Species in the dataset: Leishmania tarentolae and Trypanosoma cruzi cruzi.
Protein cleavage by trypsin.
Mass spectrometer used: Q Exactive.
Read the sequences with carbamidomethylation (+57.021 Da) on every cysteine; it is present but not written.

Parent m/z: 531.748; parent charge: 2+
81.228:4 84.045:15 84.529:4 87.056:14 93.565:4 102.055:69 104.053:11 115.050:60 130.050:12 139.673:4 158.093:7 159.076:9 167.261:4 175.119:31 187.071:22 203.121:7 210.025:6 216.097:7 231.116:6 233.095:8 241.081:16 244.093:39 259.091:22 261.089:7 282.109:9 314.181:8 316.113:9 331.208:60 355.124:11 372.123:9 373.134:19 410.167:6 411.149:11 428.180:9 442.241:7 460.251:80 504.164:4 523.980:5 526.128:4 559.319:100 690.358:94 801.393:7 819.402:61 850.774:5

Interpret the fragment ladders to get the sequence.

Precursor at m/z 531.748 and 2+, hence neutral mass 1061.481 Da.

Take water plus a proton (19.018) as the start and read the y series from the C-terminus:
y1 175.119: +156.101 = R
y(n) 331.208: +156.089 = a gap that may be R, or G + V (this step gives no order)
y(n) 460.251: +129.043 = E
y(n) 559.319: +99.068 = V
y(n) 690.358: +131.039 = M
y(n) 819.402: +129.044 = E
Last y ion to MH+: 243.09 = a gap that may be D + Q, or E + N, or G + W (this step gives no order)

Start at 1.007 (a proton) and follow the b series from the N-terminus:
b(n) 115.050: +114.043 = possibly N, or G + G
b(n) 244.093: +129.043 = E
b(n) 373.134: +129.041 = E

The steps fix <gap 114.043>EEMVE<gap 156.089>R, where a mass stands for residues that they leave open.

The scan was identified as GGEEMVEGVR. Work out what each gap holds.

GG accounts for the 114.043 gap (calc. 114.043).
GV accounts for the 156.089 gap (calc. 156.090).
Calculated mass 1061.481 Da; observed 1061.481 Da.

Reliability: very strong, 99%
Peak annotations: 175.119: y1, 331.208: y3, 460.251: y4, 559.319: y5, 690.358: y6, 819.402: y7, 115.050: b2, 244.093: b3, 373.134: b4, 158.093: y1-NH3, 314.181: y3-NH3, 442.241: y4-H2O, 801.393: y7-H2O, 355.124: b4-H2O, 87.056: a2, 216.097: a3, 159.076: int. GE-CO, 187.071: int. GE, 203.121: int. MV-CO, 231.116: int. MV, 233.095: int. EM-CO, 241.081: int. EE-H2O, 259.091: int. EE, 261.089: int. EM, 316.113: int. GEE, 84.045: E-H2O immonium, 102.055: E immonium, 104.053: M immonium